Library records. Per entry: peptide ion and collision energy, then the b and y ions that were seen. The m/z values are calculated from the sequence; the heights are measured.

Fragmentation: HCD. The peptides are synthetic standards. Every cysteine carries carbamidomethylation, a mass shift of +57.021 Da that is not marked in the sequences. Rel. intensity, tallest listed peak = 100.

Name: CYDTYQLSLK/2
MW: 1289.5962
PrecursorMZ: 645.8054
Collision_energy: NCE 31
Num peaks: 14
147.113 75 y1
260.197 20 y2
324.101 49 b2
347.229 42 y3
439.128 33 b3
460.313 29 y4
540.176 9 b4
588.372 22 y5
703.239 2 b5
751.435 51 y6
831.298 4 b6
852.483 59 y7
967.509 100 y8
1130.573 9 y9

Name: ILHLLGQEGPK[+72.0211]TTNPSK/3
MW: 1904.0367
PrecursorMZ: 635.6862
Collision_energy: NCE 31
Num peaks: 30
147.113 78 y1
223.124 1 y4(2+)
227.175 22 b2
234.145 9 y2
273.648 1 y5(2+)
331.198 45 y3
364.234 41 b3
388.245 3 b7(2+)
424.230 3 y7(2+)
445.241 9 y4
452.766 2 b8(2+)
472.756 36 y8(2+)
477.318 27 b4
481.277 1 b9(2+)
501.267 13 y9(2+)
546.288 16 y5
590.402 21 b5
647.336 100 y6
647.424 16 b6
771.412 1 y14(2+)
775.482 25 b7
847.452 12 y7
896.484 1 y16(2+)
904.525 4 b8
944.505 10 y8
961.547 17 b9
1001.526 6 y9
1058.599 6 b10
1130.569 5 y10
1258.715 1 b11

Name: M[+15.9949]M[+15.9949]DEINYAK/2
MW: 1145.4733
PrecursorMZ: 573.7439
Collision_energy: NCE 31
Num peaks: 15
147.113 100 y1
218.150 93 y2
295.078 18 b2
381.213 39 y3
410.105 9 b3
495.256 48 y4
500.226 26 y8(2+)
539.148 8 b4
608.340 25 y5
652.232 13 b5
737.383 31 y6
766.275 14 b6
852.410 76 y7
929.338 14 b7
999.445 11 y8

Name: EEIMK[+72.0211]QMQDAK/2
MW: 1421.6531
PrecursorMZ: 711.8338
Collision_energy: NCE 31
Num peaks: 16
147.113 45 y1
218.150 18 y2
259.092 36 b2
333.177 8 y3
352.170 2 b5(2+)
372.177 7 b3
460.729 5 y7(2+)
461.235 21 y4
582.791 5 y9(2+)
592.276 23 y5
703.333 100 b5
720.334 11 y6
920.451 23 y7
1051.491 15 y8
1164.575 1 y9
1276.555 2 b10

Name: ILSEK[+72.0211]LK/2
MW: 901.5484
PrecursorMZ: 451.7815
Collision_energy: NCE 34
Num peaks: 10
147.113 55 y1
227.175 18 b2
260.197 4 y2
314.207 11 b3
443.250 34 b4
460.313 12 y3
589.356 100 y4
643.366 6 b5
676.388 27 y5
789.472 99 y6

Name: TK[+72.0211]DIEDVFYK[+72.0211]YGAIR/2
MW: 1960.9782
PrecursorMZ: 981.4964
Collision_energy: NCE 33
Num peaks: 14
175.119 91 y1
302.171 50 b2
416.262 32 y4
417.198 100 b3
579.325 18 y5
652.338 82 y10(2+)
779.441 29 y6
942.504 48 y7
1089.573 70 y8
1188.641 21 y9
1303.668 36 y10
1432.711 55 y11
1545.795 24 y12
1660.822 46 y13